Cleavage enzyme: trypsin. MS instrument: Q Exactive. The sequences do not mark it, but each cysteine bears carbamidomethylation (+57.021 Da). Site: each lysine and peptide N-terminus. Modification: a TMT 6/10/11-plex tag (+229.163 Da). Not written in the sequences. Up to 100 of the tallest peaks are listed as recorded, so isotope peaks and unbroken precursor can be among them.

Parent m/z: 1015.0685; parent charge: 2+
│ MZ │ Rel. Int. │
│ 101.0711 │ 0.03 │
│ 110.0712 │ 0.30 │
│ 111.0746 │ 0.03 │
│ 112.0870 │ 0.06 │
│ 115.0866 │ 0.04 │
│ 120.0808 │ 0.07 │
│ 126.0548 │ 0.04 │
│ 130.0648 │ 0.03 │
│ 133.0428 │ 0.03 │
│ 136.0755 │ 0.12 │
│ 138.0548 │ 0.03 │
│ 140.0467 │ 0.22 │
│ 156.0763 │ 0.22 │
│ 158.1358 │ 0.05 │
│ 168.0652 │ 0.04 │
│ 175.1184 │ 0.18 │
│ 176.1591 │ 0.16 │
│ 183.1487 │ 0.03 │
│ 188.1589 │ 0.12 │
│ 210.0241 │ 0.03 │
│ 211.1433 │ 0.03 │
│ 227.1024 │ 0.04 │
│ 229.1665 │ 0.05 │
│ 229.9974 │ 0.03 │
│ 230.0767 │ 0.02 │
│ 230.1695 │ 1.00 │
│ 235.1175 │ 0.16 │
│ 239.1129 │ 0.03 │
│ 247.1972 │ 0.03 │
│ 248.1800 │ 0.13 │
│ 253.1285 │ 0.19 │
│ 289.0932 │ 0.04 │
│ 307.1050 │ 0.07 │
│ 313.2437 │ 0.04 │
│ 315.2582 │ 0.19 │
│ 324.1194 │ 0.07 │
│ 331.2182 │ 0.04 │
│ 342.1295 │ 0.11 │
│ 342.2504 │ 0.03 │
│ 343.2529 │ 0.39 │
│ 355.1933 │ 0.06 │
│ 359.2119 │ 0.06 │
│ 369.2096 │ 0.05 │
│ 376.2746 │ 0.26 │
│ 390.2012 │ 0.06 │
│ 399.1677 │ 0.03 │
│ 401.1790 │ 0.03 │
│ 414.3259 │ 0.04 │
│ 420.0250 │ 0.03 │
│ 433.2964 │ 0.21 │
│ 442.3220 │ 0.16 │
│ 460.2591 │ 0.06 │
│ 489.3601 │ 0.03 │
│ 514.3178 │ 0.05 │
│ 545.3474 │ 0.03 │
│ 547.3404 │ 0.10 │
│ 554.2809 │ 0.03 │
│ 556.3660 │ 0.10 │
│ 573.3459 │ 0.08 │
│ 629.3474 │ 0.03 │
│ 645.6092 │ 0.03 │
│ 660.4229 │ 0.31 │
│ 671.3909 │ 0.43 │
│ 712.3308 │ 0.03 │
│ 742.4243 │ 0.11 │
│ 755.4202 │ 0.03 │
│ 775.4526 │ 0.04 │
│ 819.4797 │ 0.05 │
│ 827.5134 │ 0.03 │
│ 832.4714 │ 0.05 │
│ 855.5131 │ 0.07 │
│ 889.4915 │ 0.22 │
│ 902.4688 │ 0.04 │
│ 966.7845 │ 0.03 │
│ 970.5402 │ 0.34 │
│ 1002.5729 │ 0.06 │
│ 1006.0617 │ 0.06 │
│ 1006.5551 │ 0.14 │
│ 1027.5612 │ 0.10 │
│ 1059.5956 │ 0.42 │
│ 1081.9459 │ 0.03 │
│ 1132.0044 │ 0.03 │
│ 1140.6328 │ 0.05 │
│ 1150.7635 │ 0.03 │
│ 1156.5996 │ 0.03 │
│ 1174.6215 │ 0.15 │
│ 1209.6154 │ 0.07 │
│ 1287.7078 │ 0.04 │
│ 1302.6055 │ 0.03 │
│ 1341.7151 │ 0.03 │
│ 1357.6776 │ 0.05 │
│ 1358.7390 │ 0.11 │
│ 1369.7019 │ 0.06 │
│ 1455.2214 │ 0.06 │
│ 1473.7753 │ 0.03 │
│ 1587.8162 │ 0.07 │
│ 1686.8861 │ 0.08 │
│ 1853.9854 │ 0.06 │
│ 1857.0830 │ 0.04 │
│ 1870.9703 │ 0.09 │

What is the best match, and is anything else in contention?
IVNDALDGLGGDLNGK (confidence 0.99)

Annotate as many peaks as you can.
* 376.27 = y1
* 433.30 = y2
* 547.34 = y3
* 660.42 = y4
* 775.45 = y5
* 832.47 = y6
* 889.49 = y7
* 1002.57 = y8
* 1059.60 = y9
* 1174.62 = y10
* 1287.71 = y11
* 1358.74 = y12
* 1473.78 = y13
* 1587.82 = y14
* 1686.89 = y15
* 343.25 = b1
* 442.32 = b2
* 556.37 = b3
* 671.39 = b4
* 742.42 = b5
* 855.51 = b6
* 970.54 = b7
* 1027.56 = b8
* 1140.63 = b9
* 1369.70 = b12
* 1341.72 = y12-NH3
* 315.26 = a1
* 414.33 = a2
* 827.51 = a6
* 1006.06 = precursor-H2O^2
* 1006.56 = precursor-NH3^2
* 230.08 = int ND
* 230.17 = cleaved tag

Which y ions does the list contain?
y1, y2, y3, y4, y5, y6, y7, y8, y9, y10, y11, y12, y13, y14 and y15.

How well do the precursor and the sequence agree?
The mass error is -1.6 ppm, as the calculated m/z is 1015.0701.

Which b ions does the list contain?
b1, b2, b3, b4, b5, b6, b7, b8, b9 and b12.

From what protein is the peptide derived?
Mitochondrial creatine kinase (NEMVEDRAFT_v1g88035, A7RNR3), residues 189 to 204.